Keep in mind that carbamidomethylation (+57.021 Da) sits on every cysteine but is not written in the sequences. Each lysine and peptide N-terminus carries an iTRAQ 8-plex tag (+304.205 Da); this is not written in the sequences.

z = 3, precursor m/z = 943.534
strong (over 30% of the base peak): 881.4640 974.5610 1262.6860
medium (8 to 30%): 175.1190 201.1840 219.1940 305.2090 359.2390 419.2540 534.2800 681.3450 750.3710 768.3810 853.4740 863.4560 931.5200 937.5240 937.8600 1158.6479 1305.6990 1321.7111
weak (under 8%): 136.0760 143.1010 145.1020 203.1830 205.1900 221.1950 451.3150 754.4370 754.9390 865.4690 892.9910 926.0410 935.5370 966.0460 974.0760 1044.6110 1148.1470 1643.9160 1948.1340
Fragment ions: 136.0760 Y immonium, 175.1190 y1, 359.2390 y3, 419.2540 b1, 534.2800 b2, 681.3450 b3, 750.3710 b4-18, 754.4370 b8^2+, 754.9390 b8^2+ M+1, 768.3810 b4, 853.4740 a5, 863.4560 b5-18, 881.4640 b5, 892.9910 b10^2+, 926.0410 y13^2+, 931.5200 y8, 937.5240 parent-18^3+, 937.8600 parent-17^3+, 966.0460 y14-17^2+, 974.5610 y14^2+, 1044.6110 y9, 1148.1470 y17^2+, 1158.6479 y10, 1262.6860 b17-17^2+, 1321.7111 y11, 1948.1340 y14
Candidates:
  NDFSIPPKYNITQTIEAIR (99%)
Formula: C114[13C]14H206N32[15N]2O37
Calculated monoisotopic mass: 2827.5694 Da
Share of listed intensity explained: 80%
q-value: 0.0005
From protein: FMN hydroxy acid dehydrogenase domain-containing protein (PTTT1_LOCUS47036, A0A8J9SF58)
Neutral mass: 2827.580 Da

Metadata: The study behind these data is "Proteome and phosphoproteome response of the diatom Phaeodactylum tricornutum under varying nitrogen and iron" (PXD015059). The origin of the sample is Phaeodactylum tricornutum. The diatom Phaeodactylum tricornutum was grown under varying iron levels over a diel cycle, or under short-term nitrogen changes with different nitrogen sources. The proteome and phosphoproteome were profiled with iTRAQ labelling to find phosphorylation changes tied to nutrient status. Experimental condition: material: cells. Proteins were proteolysed with trypsin. Data acquired on LTQ Orbitrap Velos.